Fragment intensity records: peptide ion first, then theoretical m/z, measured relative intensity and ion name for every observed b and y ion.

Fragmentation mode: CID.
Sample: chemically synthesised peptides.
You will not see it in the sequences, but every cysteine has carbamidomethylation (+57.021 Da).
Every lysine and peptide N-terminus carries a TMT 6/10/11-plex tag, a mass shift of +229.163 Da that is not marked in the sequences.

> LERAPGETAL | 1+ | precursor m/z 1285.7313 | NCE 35
472.297	130	b2
587.304	60	y6
628.398	390	b3
658.341	40	y7
699.435	200	b4
796.488	30	b5
814.442	709	y8
853.509	150	b6
943.484	50	y9
982.552	999	b7
1083.600	100	b8
1154.637	220	b9

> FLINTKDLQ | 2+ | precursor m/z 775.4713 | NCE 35
377.239	150	b1
474.272	10	y6++
490.323	200	b2
587.356	200	y8++
588.381	180	b6++
603.407	160	b3
645.895	999	b7++
702.437	689	b8++
717.450	460	b4
732.445	80	y4
818.497	30	b5
833.493	60	y5
947.536	200	y6
1060.620	150	y7
1173.704	120	y8
1175.755	30	b6

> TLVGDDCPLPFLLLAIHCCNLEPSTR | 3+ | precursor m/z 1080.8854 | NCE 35
331.218	40	b1
444.302	120	b2
460.251	559	y4
543.370	180	b3
568.745	20	y9++
589.294	100	y5
600.392	80	b4
637.274	210	y10++
693.816	70	y11++
702.378	100	y6
715.419	260	b5
729.335	70	y12++
785.877	50	y13++
816.421	80	y7
830.446	310	b6
842.419	70	y14++
898.961	120	y15++
972.495	120	y16++
976.452	150	y8
990.476	340	b7
1021.022	220	y17++
1053.087	260	b17++
1087.529	20	b8
1126.090	90	y19++
1133.102	180	b18++
1136.482	529	y9
1200.613	959	b9
1206.105	290	y20++
1213.118	80	b19++
1263.619	180	y21++
1270.139	60	b20++
1273.541	769	y10
1297.666	20	b10
1321.132	50	y22++
1326.681	160	b21++
1386.625	350	y11
1391.202	999	b22++
1439.729	30	b23++
1444.734	70	b11
1455.719	50	y25++
1457.662	290	y12
1483.245	10	b24++
1533.769	20	b25++
1557.818	60	b12
1570.746	140	y13
1670.902	50	b13
1683.831	90	y14
1783.987	40	b14
1796.915	20	y15
1855.024	50	b15
1968.108	60	b16

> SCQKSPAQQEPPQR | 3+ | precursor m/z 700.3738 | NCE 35
400.230	20	y3
477.233	10	b2
481.778	60	b4++
497.283	609	y4
525.294	150	b5++
525.770	30	y9++
605.291	20	b3
609.339	70	b7++
626.326	30	y5
673.369	100	b8++
737.398	140	b9++
747.915	30	y11++
754.384	40	y6
801.919	999	b10++
811.944	10	y12++
850.446	40	b11++
882.443	20	y7
891.960	20	y13++
953.480	10	y8
962.549	20	b4
963.001	100	b13++
1049.581	30	b5
1050.533	70	y9
1137.565	20	y10

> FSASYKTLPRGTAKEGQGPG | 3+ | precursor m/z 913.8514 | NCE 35
377.239	133	b1
464.271	133	b2
535.308	100	b3
571.834	133	b6++
622.340	333	b4
678.900	366	b8++
692.381	200	y12++
727.426	67	b9++
748.923	133	y13++
785.403	133	b5
799.447	200	y14++
805.477	233	b10++
833.988	100	b11++
884.512	133	b12++
901.494	200	y7
972.531	67	y8
978.076	100	y15++
1059.607	133	y16++
1073.579	33	y9
1098.659	133	b14++
1103.123	300	y17++
1130.600	200	y10
1138.642	233	y18++
1142.661	100	b6
1163.180	100	b15++
1182.158	699	y19++
1191.691	100	b16++
1243.709	100	b7
1255.720	599	b17++
1284.231	999	b18++
1356.793	133	b8
1383.754	100	y12

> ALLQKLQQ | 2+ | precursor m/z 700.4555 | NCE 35
301.207	230	b1
414.291	280	b2
493.813	70	y6++
506.850	360	b5++
527.375	230	b3
550.355	100	y7++
563.392	390	b6++
627.421	999	b7++
655.434	170	b4
745.477	190	y4
873.536	250	y5
986.620	230	y6
1012.692	70	b5
1099.704	190	y7
1125.776	80	b6
1253.835	20	b7

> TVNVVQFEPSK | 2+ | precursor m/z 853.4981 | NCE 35
331.218	90	b1
376.276	130	y1
430.286	100	b2
463.308	40	y2
544.329	280	b3
560.361	999	y3
643.398	400	b4
688.393	100	y10++
689.403	190	y4
742.466	410	b5
836.472	270	y5
870.525	260	b6
964.530	250	y6
1017.593	210	b7
1063.599	360	y7
1146.636	629	b8
1162.667	80	y8
1276.710	150	y9
1330.720	30	b10
1375.778	70	y10

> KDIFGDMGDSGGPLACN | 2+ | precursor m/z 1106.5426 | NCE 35
574.265	50	y5
587.428	70	b1
631.287	30	y6
661.863	20	b8++
688.308	30	y7
702.455	270	b2
719.376	370	b9++
762.892	60	b10++
775.340	90	y8
791.403	50	b11++
815.539	100	b3
819.914	250	b12++
868.440	180	b13++
890.367	20	y9
924.982	999	b14++
947.389	50	y10
960.500	649	b15++
962.608	160	b4
1019.629	80	b5
1040.516	250	b16++
1078.429	150	y11
1134.656	569	b6
1193.456	20	y12
1250.478	30	y13
1265.696	110	b7
1322.718	30	b8
1397.546	20	y14
1437.745	539	b9
1510.630	30	y15
1524.777	60	b10
1581.798	70	b11
1625.657	10	y16
1638.820	120	b12
1848.957	30	b14
1919.994	20	b15